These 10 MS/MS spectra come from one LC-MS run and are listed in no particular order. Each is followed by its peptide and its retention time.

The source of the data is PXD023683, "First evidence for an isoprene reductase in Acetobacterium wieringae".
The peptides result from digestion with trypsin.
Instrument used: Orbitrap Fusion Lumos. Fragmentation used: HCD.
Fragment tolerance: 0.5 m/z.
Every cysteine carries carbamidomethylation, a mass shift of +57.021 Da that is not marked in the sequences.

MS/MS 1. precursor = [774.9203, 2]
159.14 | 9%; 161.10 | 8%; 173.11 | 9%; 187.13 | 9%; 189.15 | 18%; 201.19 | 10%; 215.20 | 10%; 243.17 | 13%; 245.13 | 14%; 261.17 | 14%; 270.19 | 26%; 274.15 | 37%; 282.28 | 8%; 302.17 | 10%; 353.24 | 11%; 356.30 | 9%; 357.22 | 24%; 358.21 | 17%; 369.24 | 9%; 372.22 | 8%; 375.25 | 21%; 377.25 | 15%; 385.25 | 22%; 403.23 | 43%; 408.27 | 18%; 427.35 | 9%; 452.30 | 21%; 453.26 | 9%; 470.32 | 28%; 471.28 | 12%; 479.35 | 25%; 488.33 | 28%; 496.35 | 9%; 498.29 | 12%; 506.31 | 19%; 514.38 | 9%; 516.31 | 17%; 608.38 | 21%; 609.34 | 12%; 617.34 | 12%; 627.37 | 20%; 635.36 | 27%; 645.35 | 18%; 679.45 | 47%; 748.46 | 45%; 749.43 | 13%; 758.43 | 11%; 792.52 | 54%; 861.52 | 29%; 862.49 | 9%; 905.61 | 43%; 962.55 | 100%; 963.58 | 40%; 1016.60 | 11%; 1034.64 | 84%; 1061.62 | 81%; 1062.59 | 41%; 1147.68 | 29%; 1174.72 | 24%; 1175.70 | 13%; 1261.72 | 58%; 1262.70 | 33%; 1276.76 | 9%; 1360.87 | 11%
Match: TSVSLVTILEETEK 99%
Ions assigned: 962.55: y8, 1061.62: y9, 1261.72: y11, 748.46: y6, 1062.59: y9+i, 963.58: y8+i, 1262.70: y11+i, 861.52: y7, 488.33: b5, 470.32: b5-H2O, 635.36: y5, 270.19: b3-H2O, 1174.72: y10, 357.22: b4-H2O, 375.25: b4, 506.31: y4, 189.15: b2, 377.25: y3, 749.43: y6+i, 1175.70: y10+i, 617.34: y5-H2O, 1360.87: y12, 862.49: y7+i, 161.10: a2
Eluted at 41.2 min

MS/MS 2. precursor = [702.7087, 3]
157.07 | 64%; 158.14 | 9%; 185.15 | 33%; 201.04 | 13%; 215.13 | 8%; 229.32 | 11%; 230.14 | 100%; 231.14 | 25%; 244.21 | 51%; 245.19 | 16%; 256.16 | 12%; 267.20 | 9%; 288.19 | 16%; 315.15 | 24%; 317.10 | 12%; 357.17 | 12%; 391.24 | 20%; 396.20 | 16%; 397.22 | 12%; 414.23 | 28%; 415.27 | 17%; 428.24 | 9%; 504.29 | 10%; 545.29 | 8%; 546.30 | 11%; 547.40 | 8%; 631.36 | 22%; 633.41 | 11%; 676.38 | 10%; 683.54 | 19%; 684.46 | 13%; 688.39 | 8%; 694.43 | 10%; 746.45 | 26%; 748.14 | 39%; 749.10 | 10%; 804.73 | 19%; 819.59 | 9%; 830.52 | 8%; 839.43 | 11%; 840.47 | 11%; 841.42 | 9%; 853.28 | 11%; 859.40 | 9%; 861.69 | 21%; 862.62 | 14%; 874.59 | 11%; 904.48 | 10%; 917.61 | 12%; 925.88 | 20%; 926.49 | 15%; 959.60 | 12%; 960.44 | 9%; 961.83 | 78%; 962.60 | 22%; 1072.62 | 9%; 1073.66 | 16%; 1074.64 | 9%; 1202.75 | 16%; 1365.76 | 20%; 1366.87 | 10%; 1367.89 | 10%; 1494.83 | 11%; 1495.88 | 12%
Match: AIAENIEYEAQKLEIFPK 99%
Ions assigned: 961.83: y16(2+), 157.07: a2, 244.21: y2, 748.14: y12(2+), 185.15: b2, 746.45: y6, 861.69: y14(2+), 391.24: y3, 925.88: y15(2+), 1365.76: y11, 804.73: y13(2+), 683.54: y11(2+), 1073.66: y9, 1202.75: y10, 1495.88: y12+i, 256.16: b3, 1494.83: y12, 874.59: y7, 633.41: y5, 504.29: y4, 904.48: b8, 1366.87: y11+i, 1074.64: y9+i
Eluted at 38.9 min

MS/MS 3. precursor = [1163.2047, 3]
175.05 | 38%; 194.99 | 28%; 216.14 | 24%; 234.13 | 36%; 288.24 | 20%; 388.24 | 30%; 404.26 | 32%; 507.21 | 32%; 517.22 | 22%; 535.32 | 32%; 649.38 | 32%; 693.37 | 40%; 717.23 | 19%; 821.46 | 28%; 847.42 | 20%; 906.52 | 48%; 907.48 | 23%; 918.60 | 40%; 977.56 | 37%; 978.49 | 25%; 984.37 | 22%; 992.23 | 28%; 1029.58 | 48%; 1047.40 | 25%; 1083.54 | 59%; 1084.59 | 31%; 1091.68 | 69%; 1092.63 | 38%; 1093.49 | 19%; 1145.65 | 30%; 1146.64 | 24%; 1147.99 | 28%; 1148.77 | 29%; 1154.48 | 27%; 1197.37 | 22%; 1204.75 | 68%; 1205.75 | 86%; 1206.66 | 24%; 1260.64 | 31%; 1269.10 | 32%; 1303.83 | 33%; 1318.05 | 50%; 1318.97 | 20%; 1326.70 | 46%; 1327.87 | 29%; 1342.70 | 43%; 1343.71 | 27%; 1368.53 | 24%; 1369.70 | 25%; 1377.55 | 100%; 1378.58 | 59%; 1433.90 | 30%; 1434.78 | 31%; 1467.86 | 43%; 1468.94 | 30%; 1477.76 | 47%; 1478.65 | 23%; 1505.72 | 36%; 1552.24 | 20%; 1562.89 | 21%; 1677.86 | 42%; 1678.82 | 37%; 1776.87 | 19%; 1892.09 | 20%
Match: NTDGFSLTDQNGQQYQSHYVINAGGVSSDAVSK 99%
Ions assigned: 1377.55: y26(2+), 1091.68: y12, 1204.75: y13, 906.52: y10, 1326.70: y25(2+), 918.60: y26(3+), 693.37: y7, 1092.63: y12+i, 977.56: y11, 234.13: y2, 1303.83: y14, 1269.10: y24(2+), 535.32: b5, 404.26: y4, 1433.90: y27(2+), 388.24: b4, 1147.99: y22(2+), 1047.40: y30-H2O(3+) or y20-NH3(2+), 978.49: y11+i, 216.14: b2, 1368.53: y26-H2O(2+) or y26-NH3(2+), 907.48: y10+i, 517.22: b5-H2O
Eluted at 32.9 min

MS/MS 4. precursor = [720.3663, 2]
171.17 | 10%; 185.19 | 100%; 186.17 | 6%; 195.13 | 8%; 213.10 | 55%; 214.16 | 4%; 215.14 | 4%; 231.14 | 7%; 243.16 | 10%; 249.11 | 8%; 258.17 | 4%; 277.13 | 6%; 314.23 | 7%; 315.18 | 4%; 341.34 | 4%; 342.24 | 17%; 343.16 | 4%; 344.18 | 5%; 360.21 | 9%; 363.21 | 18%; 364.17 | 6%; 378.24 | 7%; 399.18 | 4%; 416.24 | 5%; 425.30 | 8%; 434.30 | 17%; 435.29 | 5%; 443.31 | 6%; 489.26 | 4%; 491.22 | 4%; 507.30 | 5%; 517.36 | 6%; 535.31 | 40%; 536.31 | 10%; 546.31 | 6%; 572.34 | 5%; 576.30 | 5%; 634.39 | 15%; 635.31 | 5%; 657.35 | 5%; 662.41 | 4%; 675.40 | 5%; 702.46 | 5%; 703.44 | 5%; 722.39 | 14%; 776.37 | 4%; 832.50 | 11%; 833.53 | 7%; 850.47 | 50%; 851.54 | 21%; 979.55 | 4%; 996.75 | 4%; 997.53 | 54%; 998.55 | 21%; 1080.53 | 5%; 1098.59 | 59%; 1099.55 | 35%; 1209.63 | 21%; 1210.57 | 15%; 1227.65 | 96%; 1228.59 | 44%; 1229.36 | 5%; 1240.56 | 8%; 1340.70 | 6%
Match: VIETFESVTASEK 99%
Ions assigned: 185.19: a2, 1227.65: y11, 1098.59: y10, 213.10: b2, 997.53: y9, 850.47: y8, 1228.59: y11+i, 535.31: y5, 1099.55: y10+i, 1209.63: y11-H2O, 998.55: y9+i, 851.54: y8+i, 363.21: y3, 434.30: y4, 342.24: b3, 634.39: y6, 832.50: y8-H2O, 536.31: y5+i, 425.30: b4-H2O, 195.13: b2-H2O, 314.23: a3, 443.31: b4, 364.17: y3+i, 517.36: y5-H2O, 1340.70: y12, 703.44: y7-H2O, 1080.53: y10-H2O, 635.31: y6+i, 416.24: y4-H2O, 572.34: b5-H2O, 435.29: y4+i, 258.17: y2-H2O, 979.55: y9-H2O
Eluted at 31.3 min

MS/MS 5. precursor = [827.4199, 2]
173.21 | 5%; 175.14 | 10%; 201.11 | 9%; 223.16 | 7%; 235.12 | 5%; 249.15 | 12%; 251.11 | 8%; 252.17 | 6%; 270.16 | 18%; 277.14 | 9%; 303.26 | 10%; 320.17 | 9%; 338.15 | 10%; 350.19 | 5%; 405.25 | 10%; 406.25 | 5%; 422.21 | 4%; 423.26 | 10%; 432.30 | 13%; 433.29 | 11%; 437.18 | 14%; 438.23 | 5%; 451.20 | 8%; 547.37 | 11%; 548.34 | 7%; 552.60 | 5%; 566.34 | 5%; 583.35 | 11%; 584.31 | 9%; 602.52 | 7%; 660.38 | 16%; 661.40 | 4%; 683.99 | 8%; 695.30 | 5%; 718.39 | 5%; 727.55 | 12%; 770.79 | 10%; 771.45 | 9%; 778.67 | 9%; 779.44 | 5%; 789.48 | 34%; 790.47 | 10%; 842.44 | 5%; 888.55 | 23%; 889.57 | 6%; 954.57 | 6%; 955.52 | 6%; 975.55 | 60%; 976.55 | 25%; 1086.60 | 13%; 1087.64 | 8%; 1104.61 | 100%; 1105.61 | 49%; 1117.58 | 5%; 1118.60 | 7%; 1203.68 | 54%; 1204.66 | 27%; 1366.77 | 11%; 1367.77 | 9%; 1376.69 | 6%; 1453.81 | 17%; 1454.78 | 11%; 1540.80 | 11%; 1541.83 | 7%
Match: ISSYVESVEIDEKR 99%
Ions assigned: 1104.61: y9, 975.55: y8, 1203.68: y10, 1105.61: y9+i, 789.48: y6, 888.55: y7, 270.16: b3-H2O, 1453.81: y12, 660.38: y5, 432.30: y3, 1086.60: y9-H2O, 727.55: y12(2+), 1366.77: y11, 1454.78: y12+i, 1540.80: y13, 547.37: y4, 770.79: y13(2+), 423.26: a4, 303.26: y2, 790.47: y6+i, 175.14: y1, 1367.77: y11+i, 201.11: b2, 683.99: y11(2+), 1087.64: y9-H2O+i, 451.20: b4, 1541.83: y13+i, 602.52: y10(2+), 889.57: y7+i, 173.21: a2, 718.39: y12-H2O(2+)
Eluted at 29.5 min

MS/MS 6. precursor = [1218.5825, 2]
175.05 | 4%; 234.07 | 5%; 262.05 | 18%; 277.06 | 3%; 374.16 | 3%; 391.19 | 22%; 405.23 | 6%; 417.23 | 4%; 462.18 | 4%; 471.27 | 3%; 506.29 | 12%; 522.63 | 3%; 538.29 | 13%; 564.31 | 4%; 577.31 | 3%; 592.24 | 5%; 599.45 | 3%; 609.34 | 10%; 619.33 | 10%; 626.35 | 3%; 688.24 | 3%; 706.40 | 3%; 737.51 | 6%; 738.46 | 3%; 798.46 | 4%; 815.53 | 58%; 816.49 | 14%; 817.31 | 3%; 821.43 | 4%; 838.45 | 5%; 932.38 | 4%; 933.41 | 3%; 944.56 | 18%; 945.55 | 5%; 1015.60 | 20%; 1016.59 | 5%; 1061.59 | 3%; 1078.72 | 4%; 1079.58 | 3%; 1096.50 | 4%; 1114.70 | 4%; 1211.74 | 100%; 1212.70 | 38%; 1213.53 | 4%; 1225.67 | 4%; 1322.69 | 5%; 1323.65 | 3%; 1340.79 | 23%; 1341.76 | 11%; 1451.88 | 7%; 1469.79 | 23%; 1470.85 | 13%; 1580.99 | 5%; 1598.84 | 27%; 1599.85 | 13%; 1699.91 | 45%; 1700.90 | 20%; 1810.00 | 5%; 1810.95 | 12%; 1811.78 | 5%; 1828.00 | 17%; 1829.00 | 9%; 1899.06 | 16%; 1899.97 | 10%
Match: NFEFAQTEEEPVAEPVLTTER 99%
Ions assigned: 1211.74: y11, 815.53: y7, 1699.91: y15, 1212.70: y11+i, 1598.84: y14, 1340.79: y12, 1469.79: y13, 391.19: b3, 1700.90: y15+i, 1015.60: y9, 944.56: y8, 262.05: b2, 1828.00: y16, 1899.06: y17, 816.49: y7+i, 1599.85: y14+i, 1470.85: y13+i, 538.29: b4, 506.29: y4, 1810.95: y16-NH3, 1341.76: y12+i, 619.33: y5, 1899.97: y17+i, 609.34: b5, 1829.00: y16+i, 1451.88: y13-H2O, 737.51: b6, 405.23: y3, 945.55: y8+i, 1016.59: y9+i, 838.45: b7, 1811.78: y16-NH3+i, 1810.00: y16-H2O, 234.07: a2, 592.24: b5-NH3, 1114.70: y10, 175.05: y1, 1225.67: b10, 798.46: y7-NH3, 821.43: b7-NH3, 1096.50: b9, 738.46: b6+i, 374.16: b3-NH3
Eluted at 36.1 min

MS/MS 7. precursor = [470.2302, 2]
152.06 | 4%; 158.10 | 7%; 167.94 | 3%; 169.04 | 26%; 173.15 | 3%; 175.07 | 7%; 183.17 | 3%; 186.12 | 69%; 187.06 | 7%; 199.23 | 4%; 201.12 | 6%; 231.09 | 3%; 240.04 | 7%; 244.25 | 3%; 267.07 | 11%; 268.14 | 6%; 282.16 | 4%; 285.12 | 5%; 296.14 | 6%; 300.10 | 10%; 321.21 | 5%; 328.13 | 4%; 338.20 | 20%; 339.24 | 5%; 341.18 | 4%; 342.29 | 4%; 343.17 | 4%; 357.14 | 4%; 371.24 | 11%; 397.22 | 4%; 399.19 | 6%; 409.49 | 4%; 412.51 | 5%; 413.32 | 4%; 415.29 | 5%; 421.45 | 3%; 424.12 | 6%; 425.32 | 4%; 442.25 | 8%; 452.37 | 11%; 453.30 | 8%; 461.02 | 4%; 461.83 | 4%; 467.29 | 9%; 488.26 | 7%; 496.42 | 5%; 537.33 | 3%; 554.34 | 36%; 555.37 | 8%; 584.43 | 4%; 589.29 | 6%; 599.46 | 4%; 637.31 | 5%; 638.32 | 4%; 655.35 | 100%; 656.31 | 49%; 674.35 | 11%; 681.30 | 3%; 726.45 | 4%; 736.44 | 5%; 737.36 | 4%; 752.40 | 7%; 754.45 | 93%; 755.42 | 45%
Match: GQVTSEYR 99%
Ions assigned: 655.35: y5, 754.45: y6, 186.12: b2, 656.31: y5+i, 755.42: y6+i, 554.34: y4, 169.04: b2-NH3, 338.20: y2, 267.07: b3-H2O, 467.29: y3, 555.37: y4+i, 175.07: y1, 321.21: y2-NH3, 637.31: y5-H2O, 736.44: y6-H2O, 285.12: b3
Eluted at 22.5 min

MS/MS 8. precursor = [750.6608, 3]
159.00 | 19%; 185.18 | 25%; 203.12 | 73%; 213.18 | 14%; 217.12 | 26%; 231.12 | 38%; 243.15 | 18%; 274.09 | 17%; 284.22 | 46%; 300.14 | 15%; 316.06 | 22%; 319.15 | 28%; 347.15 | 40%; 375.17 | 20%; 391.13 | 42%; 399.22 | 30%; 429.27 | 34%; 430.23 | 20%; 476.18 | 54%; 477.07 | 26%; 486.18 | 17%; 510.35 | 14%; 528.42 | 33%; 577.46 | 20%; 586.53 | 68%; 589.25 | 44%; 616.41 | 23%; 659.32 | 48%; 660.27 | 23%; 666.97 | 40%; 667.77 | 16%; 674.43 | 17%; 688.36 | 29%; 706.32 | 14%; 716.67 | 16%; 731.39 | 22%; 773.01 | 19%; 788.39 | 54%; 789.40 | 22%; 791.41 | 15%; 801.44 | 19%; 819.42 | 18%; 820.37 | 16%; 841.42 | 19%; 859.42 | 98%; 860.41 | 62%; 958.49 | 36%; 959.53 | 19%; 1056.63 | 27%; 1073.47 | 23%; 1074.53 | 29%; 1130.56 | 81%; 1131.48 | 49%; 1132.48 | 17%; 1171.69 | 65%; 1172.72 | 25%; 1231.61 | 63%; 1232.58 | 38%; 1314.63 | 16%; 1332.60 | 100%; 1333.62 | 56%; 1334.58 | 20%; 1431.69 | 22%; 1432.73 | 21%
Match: TECWELVTTGDVAEMEDHK 99%
Ions assigned: 1332.60: y12, 859.42: y7, 1130.56: y10, 203.12: a2, 1231.61: y11, 860.41: y7+i, 1333.62: y12+i, 788.39: y6, 1131.48: y10+i, 659.32: y5, 284.22: y2, 589.25: b10(2+), 391.13: b3, 666.97: y12(2+), 231.12: b2, 1232.58: y11+i, 958.49: y8, 528.42: y4, 399.22: y3, 1073.47: y9, 616.41: y11(2+), 660.27: y5+i, 789.40: y6+i, 1431.69: y13, 1432.73: y13+i, 959.53: y8+i, 773.01: y14(2+), 841.42: y7-H2O, 801.44: b6-H2O, 159.00: imm W, 819.42: b6, 716.67: y13(2+), 1314.63: y12-H2O, 791.41: a6, 213.18: b2-H2O, 706.32: b5
Eluted at 35.4 min

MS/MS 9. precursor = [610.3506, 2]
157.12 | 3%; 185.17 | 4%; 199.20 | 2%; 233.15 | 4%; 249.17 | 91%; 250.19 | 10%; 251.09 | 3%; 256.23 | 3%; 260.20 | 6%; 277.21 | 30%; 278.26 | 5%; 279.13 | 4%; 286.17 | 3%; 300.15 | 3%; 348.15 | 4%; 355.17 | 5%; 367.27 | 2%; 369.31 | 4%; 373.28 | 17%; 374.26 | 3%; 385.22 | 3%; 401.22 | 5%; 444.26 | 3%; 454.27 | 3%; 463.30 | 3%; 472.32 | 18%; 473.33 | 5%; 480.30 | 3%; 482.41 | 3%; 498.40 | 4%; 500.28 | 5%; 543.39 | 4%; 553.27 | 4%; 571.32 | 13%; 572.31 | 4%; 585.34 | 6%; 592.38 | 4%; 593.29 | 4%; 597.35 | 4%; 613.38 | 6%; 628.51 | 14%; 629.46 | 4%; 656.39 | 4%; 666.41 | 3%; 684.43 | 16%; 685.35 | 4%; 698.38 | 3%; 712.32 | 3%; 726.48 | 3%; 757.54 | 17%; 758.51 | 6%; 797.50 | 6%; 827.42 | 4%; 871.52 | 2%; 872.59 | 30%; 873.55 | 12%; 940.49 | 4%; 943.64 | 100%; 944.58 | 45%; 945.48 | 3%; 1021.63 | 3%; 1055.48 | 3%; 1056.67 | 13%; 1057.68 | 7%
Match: YLADEGVVLIK 99%
Ions assigned: 943.64: y9, 249.17: a2, 944.58: y9+i, 277.21: b2, 872.59: y8, 472.32: y4, 757.54: y7, 373.28: y3, 628.51: y6, 1056.67: y10, 571.32: y5, 873.55: y8+i, 1057.68: y10+i, 260.20: y2, 758.51: y7+i, 473.33: y4+i, 348.15: b3, 592.38: b5, 629.46: y6+i, 572.31: y5+i, 463.30: b4, 374.26: y3+i
Eluted at 35.0 min

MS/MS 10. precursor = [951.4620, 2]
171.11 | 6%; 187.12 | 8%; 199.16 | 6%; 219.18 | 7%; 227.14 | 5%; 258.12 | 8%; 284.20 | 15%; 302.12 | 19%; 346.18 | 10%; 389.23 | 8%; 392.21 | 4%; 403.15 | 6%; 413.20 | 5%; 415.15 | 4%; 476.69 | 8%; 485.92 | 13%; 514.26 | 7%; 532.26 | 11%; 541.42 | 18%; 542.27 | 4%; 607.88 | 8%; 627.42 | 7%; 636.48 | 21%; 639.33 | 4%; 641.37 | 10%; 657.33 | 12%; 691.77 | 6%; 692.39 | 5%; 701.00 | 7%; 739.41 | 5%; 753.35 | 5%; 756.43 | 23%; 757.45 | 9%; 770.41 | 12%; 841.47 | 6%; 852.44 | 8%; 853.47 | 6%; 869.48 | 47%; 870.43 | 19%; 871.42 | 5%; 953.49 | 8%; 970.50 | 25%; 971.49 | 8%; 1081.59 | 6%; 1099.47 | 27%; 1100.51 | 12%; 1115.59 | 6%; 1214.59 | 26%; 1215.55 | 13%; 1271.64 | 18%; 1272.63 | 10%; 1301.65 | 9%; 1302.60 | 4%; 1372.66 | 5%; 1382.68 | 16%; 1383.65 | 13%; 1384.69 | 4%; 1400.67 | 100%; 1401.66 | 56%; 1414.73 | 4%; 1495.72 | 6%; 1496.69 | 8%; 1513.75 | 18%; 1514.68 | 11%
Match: VPAANGMDITEDGEIIGLS 98%
Ions assigned: 1400.67: b14, 1401.66: b14+i, 869.48: b9, 1099.47: b11, 1214.59: b12, 970.50: b10, 756.43: b8, 870.43: b9+i, 1513.75: b15, 1271.64: b13, 1382.68: b14-H2O, 1215.55: b12+i, 1100.51: b11+i, 1514.68: b15+i, 641.37: b7, 1272.63: b13+i, 757.45: b8+i, 258.12: y3-H2O, 953.49: b10-NH3, 1496.69: b15-NH3, 971.49: b10+i, 389.23: y4, 852.44: b9-NH3, 219.18: y2, 841.47: a9, 1081.59: b11-H2O, 1495.72: b15-H2O, 739.41: b8-NH3, 1372.66: a14
Eluted at 39.6 min